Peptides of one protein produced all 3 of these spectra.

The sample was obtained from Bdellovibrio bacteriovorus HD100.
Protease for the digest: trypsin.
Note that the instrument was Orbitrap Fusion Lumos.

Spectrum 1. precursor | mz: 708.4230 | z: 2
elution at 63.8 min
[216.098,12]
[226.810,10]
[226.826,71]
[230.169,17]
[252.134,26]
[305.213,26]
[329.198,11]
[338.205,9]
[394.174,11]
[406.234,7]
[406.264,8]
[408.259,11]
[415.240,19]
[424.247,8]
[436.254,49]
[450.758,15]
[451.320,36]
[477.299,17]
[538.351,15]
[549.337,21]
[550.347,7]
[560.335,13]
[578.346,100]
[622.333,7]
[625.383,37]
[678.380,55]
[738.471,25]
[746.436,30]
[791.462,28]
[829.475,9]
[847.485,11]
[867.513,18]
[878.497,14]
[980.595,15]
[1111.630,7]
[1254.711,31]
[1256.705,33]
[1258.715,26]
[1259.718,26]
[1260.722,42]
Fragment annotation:
451.320  y1
538.351  y2
625.383  y3
738.471  y4
867.513  y5
980.595  y6
436.254  b1
549.337  b2
678.380  b3
791.462  b4
878.497  b5
408.259  a1
305.213  tag ion
Sequences that fit:
1) (+304.21)-MIEISSK(+304.21) - 99%

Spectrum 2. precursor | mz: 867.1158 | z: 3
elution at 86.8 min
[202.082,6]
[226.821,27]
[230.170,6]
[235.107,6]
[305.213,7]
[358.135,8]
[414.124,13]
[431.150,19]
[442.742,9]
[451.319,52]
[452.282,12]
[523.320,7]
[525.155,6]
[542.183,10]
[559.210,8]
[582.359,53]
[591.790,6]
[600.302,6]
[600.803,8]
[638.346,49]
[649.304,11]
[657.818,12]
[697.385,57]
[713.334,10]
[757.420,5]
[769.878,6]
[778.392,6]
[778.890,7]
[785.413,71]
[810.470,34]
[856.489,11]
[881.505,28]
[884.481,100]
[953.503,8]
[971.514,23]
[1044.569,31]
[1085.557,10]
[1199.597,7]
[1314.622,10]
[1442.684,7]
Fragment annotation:
451.319  y1
582.359  y2
697.385  y3
810.470  y4
881.505  y5
1044.569  y6
452.282  b1
523.320  b2
638.346  b3
785.413  b4
884.481  b5
971.514  b6
1085.557  b7
1199.597  b8
1314.622  b9
1442.684  b10
953.503  b6-H2O
757.420  a4
856.489  a5
202.082  SN internal
235.107  YA internal
358.135  NDQ internal
431.150  SNND internal
305.213  tag ion
Sequences that fit:
1) (+304.21)-FADFVSNNDQIYALDMK(+304.21) - 99%

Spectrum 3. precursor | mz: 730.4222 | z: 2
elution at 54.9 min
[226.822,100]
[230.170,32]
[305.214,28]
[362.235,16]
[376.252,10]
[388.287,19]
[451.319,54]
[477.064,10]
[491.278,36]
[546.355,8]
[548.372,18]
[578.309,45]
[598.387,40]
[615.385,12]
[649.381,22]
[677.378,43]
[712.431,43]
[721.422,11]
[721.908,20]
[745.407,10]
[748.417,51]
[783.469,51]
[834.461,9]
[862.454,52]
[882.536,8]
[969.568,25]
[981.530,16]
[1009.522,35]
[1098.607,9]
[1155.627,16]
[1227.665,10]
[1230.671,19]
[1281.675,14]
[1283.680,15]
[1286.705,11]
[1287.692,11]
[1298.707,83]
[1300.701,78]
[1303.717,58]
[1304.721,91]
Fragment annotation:
451.319  y1
598.387  y2
712.431  y3
783.469  y4
882.536  y5
969.568  y6
1098.607  y7
362.235  b1
491.278  b2
578.309  b3
677.378  b4
748.417  b5
862.454  b6
1009.522  b7
649.381  a4
834.461  a6
981.530  a7
721.422  p-H2O²⁺
721.908  p-NH3²⁺
305.214  tag ion
Sequences that fit:
1) (+304.21)-GESVANFK(+304.21) - 99%

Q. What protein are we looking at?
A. 23S rRNA methyltransferase (Bd1632, Q6MMJ6).

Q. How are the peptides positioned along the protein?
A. MIEISSK (1-7), FADFVSNNDQIYALDMK (174-190), GESVANFK (191-198).

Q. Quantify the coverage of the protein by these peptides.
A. 32 of 251 residues covered (13%).